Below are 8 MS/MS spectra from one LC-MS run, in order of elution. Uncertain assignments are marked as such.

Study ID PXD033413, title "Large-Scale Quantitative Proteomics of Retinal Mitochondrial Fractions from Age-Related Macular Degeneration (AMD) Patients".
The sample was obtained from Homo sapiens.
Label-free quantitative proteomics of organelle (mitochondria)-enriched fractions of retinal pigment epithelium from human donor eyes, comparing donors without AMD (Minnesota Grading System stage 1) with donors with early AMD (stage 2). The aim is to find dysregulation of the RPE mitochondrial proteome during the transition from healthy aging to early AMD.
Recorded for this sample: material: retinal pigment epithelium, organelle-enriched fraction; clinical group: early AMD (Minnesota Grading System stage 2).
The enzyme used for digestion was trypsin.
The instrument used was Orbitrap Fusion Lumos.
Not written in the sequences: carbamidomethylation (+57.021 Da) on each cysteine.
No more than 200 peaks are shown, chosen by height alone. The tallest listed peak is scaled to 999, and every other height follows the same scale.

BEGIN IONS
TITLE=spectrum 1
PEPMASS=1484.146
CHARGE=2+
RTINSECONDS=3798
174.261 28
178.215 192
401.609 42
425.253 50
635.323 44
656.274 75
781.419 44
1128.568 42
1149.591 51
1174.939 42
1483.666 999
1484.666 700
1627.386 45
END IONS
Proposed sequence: SPATPQAKPDGVTATAADEEEDEYSGGLC selected as M+1, probability 60%
Identified fragments: PQAK internal (425.253), b7-H2O (635.323), y6 (656.274), b8 (781.419), b12 (1149.591)

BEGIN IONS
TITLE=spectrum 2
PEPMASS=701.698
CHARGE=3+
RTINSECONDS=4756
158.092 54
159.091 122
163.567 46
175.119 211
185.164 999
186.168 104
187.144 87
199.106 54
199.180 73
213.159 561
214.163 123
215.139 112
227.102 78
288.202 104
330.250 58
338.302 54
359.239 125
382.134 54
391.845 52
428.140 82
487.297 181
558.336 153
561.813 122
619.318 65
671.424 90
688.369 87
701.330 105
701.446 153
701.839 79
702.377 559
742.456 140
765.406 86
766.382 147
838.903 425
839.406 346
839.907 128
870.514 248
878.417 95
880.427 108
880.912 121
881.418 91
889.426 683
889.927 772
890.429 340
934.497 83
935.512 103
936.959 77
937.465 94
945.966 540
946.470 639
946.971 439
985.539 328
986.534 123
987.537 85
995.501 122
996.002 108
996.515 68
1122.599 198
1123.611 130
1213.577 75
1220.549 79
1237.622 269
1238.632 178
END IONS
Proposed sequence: IVITGDGD[-18.0106]IDHDQALAQAIR, probability 45%; or IVITGD[-18.0106]GDIDHDQALAQAIR, probability 40%
The doubt is over which residue is modified.
Identified fragments, taking the likeliest candidate: y1-NH3 (158.092), y1 (175.119), a2 (185.164), a2 isotope (186.168), IT-CO internal (187.144), b2 (213.159), b2 isotope (214.163), IT internal (215.139), y2 (288.202), y3 (359.239), y4 (487.297), y5 (558.336), y11^2+ (619.318), y6 (671.424), y7 (742.456), y16^2+ (838.903), y16^2+ isotope (839.406), y16^2+ 2nd isotope (839.907), y8 (870.514), y17-H2O^2+ (880.427), y17-NH3^2+ (880.912), y17-NH3^2+ isotope (881.418), y17^2+ (889.426), y17^2+ isotope (889.927), y17^2+ 2nd isotope (890.429), y18-H2O^2+ (936.959), y18-H2O^2+ isotope (937.465), y18^2+ (945.966), y18^2+ isotope (946.470), y18^2+ 2nd isotope (946.971), y9 (985.539), y9 isotope (986.534), y9 2nd isotope (987.537), y19^2+ (995.501), y19^2+ isotope (996.002), y10 (1122.599), y10 isotope (1123.611), y11 (1237.622), y11 isotope (1238.632)

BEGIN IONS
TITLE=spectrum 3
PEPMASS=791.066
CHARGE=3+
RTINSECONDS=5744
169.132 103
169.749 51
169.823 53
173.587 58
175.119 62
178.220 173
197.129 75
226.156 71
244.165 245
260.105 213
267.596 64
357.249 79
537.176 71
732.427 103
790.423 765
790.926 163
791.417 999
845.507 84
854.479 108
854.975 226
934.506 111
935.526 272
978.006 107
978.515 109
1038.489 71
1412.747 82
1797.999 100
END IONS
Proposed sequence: VCRSCPVVQ[+0.9840]SSQHLFLDLPK, probability 45%; or VCRSCPVVQSSQ[+0.9840]HLFLDLPK, probability 35%; or VCRSCPVVQSSQHLFLDLPK selected as M+1, probability 10%
Either deamidation, or the instrument picked a heavier isotope.
Identified fragments, taking the likeliest candidate: y2-H2O (226.156), y2 (244.165), b2 (260.105), y3 (357.249), y6 (732.427), y7 (845.507)

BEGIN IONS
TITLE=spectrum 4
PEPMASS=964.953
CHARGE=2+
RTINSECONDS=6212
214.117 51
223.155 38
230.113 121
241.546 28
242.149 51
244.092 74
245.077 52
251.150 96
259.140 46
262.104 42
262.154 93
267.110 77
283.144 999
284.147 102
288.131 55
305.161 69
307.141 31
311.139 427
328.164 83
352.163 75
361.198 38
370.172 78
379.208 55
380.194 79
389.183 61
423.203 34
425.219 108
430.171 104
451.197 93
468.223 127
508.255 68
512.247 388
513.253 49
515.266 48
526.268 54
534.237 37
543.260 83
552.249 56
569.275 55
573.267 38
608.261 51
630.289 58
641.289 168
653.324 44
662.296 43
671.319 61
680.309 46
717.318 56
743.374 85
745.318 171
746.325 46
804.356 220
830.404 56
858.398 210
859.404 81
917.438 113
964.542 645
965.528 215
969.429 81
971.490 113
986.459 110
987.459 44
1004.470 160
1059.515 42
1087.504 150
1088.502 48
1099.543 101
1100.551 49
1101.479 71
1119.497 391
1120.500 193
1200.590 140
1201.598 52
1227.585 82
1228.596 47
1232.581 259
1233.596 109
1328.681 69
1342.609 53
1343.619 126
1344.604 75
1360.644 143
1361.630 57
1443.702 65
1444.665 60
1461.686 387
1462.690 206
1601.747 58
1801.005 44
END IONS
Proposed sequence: YFRTQ[+0.9840]IDSLYEHIQD, probability 90%
Identified fragments: HI-CO internal (223.155), IQ internal (242.149), y2-H2O (244.092), y2-NH3 (245.077), HI internal (251.150), y2 (262.104), EH internal (267.110), a2 (283.144), a2 isotope (284.147), b2 (311.139), HIQ internal (379.208), EHI internal (380.194), YEH internal (430.171), EHIQ internal (508.255), y4 (512.247), y4 isotope (513.253), LYEH internal (543.260), y5 (641.289), b5-NH3 (680.309), y6 (804.356), y7 (917.438), y8-H2O (986.459), y8-H2O isotope (987.459), y8 (1004.470), y9-H2O (1101.479), y9 (1119.497), y9 isotope (1120.500), y10 (1232.581), y11-H2O (1343.619), y11-NH3 (1344.604), y11 (1361.630), y12-H2O (1444.665), y13-NH3 (1601.747)

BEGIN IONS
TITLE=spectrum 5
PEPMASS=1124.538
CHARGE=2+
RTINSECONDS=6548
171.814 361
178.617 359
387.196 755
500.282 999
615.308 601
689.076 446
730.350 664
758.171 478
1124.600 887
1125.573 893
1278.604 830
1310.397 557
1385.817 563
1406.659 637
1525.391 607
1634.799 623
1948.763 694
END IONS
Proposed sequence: TDLDGLVQQGYQSLN[+0.9840]DIPDR, probability 85%
Identified fragments: y3 (387.196), y4 (500.282), b6 (615.308), y6 (730.350), y11 (1278.604), y12 (1406.659)

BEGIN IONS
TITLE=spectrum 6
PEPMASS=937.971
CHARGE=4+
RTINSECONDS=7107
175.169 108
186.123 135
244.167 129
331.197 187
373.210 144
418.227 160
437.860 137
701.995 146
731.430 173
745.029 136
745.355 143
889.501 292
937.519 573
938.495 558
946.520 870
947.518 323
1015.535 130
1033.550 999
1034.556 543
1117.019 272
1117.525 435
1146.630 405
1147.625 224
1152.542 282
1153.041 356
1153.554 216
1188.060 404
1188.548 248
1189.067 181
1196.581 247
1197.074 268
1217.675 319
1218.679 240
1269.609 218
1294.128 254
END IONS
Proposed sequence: FGSADN[+0.9840]IAHLKDPLEDGPPEEAARALSGSATLVSSPK, probability 45%; or FGSADNIAHLKDPLEDGPPEEAARALSGSATLVSSPK selected as M+1, probability 40%
Either deamidation, or the instrument picked a heavier isotope.
Identified fragments, taking the likeliest candidate: y2 (244.167), y3 (331.197), SATL internal (373.210), y4 (418.227), y7 (731.430), y9 (889.501), y10 (946.520), y10 isotope (947.518), y11-H2O (1015.535), y11 (1033.550), y11 isotope (1034.556), b21^2+ (1117.525), y12 (1146.630), y12 isotope (1147.625), y13 (1217.675), y13 isotope (1218.679)

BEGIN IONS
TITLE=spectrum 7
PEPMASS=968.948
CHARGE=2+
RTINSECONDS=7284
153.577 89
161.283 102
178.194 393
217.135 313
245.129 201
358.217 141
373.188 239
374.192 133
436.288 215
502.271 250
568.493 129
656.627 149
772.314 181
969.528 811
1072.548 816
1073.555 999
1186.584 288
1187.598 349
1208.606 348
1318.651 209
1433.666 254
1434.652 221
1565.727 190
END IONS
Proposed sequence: MLQMDMNPSSWLAQQR selected as M+1, probability 90%
Identified fragments: a2 (217.135), b2 (245.129), b3 (373.188), b3 isotope (374.192), y4 (502.271), y9 (1072.548), y9 isotope (1073.555), y10 (1186.584)

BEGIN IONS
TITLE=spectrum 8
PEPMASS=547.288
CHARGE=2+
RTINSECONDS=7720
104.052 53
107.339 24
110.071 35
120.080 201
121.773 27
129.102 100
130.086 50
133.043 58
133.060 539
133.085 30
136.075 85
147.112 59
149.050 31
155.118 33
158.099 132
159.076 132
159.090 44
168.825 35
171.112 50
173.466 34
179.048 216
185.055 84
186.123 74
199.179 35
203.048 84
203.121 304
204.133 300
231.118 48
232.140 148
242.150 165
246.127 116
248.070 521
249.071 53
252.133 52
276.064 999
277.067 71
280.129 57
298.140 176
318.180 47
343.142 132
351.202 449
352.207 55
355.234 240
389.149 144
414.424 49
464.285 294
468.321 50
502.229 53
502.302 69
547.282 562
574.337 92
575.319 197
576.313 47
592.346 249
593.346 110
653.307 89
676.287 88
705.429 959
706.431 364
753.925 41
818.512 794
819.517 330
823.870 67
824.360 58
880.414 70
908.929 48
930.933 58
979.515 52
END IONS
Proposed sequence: N[+0.9840]CILQLFGK, probability 99%
Identified fragments: F immonium (120.080), y1-H2O (129.102), y1-NH3 (130.086), C(cam) immonium (133.043), y1 (147.112), y2-H2O (186.123), y2 (204.133), LQ internal (242.150), a2 (248.070), a2 isotope (249.071), b2 (276.064), b2 isotope (277.067), LFG internal (318.180), y3 (351.202), y3 isotope (352.207), ILQ internal (355.234), b3 (389.149), y4 (464.285), b4 (502.229), LQLF internal (502.302), y5-NH3 (575.319), y5 (592.346), y5 isotope (593.346), y6 (705.429), y6 isotope (706.431), y7 (818.512), y7 isotope (819.517)